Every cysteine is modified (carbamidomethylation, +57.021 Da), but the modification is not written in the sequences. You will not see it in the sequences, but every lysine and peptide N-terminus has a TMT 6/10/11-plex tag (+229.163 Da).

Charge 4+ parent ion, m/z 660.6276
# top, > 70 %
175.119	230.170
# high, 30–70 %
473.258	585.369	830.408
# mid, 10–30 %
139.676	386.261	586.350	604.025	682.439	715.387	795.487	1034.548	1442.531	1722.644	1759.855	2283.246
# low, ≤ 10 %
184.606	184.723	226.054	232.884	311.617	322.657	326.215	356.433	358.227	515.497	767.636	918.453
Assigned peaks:
ion	m/z
y1	175.12
y5	585.37
y14³⁺	604.03
b1	358.23
b2	473.26
b3	586.35
b4	715.39
b5	830.41
y7-NH3	795.49
intact tag	230.17
First choice: QDLEDSVKPTQQARPTVIR (fairly confident, 90%)
Modifications: only the fixed ones
Error: +0.2 ppm
Intensity explained: 66%
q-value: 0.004
Protein match: 5'-AMP-activated protein kinase subunit beta-2 (PRKAB2, O43741)
Protein positions: 64-82
Measured neutral mass: 2638.481 Da

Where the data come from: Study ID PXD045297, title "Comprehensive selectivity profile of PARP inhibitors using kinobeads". The sample analysed here came from Homo sapiens. Protease: trypsin.